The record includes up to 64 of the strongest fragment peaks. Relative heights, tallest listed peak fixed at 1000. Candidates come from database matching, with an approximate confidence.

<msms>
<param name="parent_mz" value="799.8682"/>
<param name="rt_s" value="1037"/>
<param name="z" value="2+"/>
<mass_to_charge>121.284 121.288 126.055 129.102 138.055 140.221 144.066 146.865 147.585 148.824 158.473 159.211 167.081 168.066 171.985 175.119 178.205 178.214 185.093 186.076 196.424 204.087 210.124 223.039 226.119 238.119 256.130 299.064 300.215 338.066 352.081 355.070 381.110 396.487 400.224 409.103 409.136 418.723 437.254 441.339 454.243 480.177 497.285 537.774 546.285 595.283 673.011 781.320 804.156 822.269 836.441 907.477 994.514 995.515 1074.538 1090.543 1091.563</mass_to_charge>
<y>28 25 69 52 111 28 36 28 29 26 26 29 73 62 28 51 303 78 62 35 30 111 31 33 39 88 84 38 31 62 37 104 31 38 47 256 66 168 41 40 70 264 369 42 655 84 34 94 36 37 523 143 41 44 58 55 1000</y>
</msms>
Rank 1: AC[Trioxidation]EGVPSAPQNPPQR (confidence 0.90)
Monoisotopic mass: 1597.7155 Da
Matched intensity: 66%
Order not shown by the fragments: A1-C2, P9-N11, P12-Q14
Marked peaks: 167.081 [internal PS-H2O]; 175.119 [y1]; 185.093 [internal PS]; 223.039 [b2]; 226.119 [internal PQ]; 238.119 [internal PSA-H2O]; 256.130 [internal PSA]; 338.066 [internal C[Trioxidation]EG]; 352.081 [b3]; 381.110 [a4]; 409.103 [b4]; 418.723 [y7 2+]; 454.243 [y8 2+]; 497.285 [y4]; 537.774 [y10-NH3 2+]; 546.285 [y10 2+]; 595.283 [internal PSAPQN]; 836.441 [y7]; 907.477 [y8]; 994.514 [y9]; 995.515 [y9 M+1]; 1074.538 [y10-NH3]; 1091.563 [y10]

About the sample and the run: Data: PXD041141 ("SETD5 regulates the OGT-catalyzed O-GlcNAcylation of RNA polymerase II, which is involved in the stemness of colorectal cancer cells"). Source organism: Homo sapiens. Sample conditions: material: cells; genotype: overexpression of Flag-tagged SETD5 and OGT; treatment: Thiamet-G (OGA inhibitor); extract: anti-FLAG immunoprecipitation, SETD5 gel band in-gel tryptic digest. Peptides were produced with trypsin as the protease. Spectra were acquired by HCD fragmentation; the instrument was Orbitrap Fusion Lumos.